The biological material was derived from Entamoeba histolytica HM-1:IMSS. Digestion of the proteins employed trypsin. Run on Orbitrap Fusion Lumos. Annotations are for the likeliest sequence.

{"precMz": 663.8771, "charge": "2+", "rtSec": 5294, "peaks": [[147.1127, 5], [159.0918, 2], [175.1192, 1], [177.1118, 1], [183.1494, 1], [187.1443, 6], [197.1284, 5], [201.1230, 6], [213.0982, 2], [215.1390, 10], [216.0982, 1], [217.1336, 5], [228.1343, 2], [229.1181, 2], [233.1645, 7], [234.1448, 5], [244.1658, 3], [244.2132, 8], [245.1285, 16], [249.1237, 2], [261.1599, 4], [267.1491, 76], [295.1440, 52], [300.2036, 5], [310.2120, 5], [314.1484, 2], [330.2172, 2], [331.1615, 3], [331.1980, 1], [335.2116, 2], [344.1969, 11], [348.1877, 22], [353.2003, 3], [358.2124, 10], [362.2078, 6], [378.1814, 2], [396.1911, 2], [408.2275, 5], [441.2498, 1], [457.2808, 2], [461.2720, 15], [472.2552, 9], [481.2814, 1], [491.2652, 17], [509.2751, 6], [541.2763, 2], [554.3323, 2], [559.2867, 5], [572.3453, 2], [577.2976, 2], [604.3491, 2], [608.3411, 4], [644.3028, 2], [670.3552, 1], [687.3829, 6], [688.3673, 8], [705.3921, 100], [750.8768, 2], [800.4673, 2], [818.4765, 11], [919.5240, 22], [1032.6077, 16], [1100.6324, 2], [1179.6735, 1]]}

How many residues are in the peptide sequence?
Residues: 11.

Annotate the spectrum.
y1 at 147.11 | internal IT-CO at 187.14 | internal IT-H2O at 197.13 | internal IT at 215.14 | internal PF-CO at 217.13 | internal IN at 228.13 | internal FI-CO at 233.16 | y2 at 234.14 | internal PF at 245.13 | internal FI at 261.16 | a2 at 267.15 | b2 at 295.14 | y3-NH3 at 331.16 | y6-H2O^2 at 344.20 | y3 at 348.19 | y6^2 at 353.20 | internal IPF at 358.21 | internal FIT at 362.21 | b3 at 408.23 | y4 at 461.27 | internal PFIN at 472.26 | a4 at 481.28 | b4-H2O at 491.27 | b4 at 509.28 | internal PFINS at 559.29 | b5-H2O at 604.35 | y5 at 608.34 | y6-H2O at 687.38 | y6-NH3 at 688.37 | y6 at 705.39 | y7-H2O at 800.47 | y7 at 818.48 | y8 at 919.52 | y9 at 1032.61 | y10 at 1179.67

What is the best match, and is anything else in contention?
FFITIPFINSK
Probability correct: 99%
Competing matches: none found

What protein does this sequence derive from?
Signal peptidase, putative (EHI_031250, C4M4K7), residues 104 to 114.

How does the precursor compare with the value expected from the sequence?
With a calculated m/z of 663.8765, the error comes to +1.0 ppm.